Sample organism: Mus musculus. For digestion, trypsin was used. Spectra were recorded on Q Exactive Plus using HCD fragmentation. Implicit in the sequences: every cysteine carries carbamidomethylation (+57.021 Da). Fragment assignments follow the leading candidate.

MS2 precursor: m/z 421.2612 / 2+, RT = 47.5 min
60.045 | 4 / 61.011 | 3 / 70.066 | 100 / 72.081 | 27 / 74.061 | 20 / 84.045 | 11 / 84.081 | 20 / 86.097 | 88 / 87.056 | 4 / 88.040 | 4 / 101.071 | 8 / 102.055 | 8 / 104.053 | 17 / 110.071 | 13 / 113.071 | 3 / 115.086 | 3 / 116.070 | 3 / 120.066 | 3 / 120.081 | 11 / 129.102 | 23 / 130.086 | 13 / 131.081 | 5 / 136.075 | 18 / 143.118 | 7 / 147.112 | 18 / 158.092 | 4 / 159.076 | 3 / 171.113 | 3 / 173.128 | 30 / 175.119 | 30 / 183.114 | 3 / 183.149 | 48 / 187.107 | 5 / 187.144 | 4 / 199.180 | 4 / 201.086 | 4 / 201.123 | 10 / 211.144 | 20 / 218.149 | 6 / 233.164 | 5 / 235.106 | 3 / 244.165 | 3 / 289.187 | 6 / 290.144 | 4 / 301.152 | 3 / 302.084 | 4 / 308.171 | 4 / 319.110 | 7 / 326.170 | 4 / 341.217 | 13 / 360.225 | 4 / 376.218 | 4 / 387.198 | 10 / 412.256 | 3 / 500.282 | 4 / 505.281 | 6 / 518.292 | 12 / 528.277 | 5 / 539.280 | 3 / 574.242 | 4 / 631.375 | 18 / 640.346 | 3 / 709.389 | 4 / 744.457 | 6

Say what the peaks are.
147.11 y1; 218.15 y2; 289.19 y3; 360.23 y4; 518.29 y6; 631.38 y7; 744.46 y8; 211.14 b2; 129.10 y1-18; 130.09 y1-17; 201.12 y2-17; 500.28 y6-18; 183.15 a2; 412.26 precursor-18^2; 131.08 internal GT-28; 143.12 internal LG-28; 159.08 internal GT; 171.11 internal LG; 301.15 internal GTAA; 70.07 imm. P; 74.06 imm. T; 84.08 imm. K-17; 86.10 imm. L/I

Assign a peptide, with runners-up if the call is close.
PLLGTAAAK [firm, 99%]

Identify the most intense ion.
It is imm. P at m/z 70.066: the immonium ion of proline.

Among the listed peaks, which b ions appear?
b2.

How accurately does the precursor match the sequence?
Error +1.1 ppm vs. calculated m/z 421.2607.

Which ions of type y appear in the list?
y1, y2, y3, y4, y6, y7 and y8.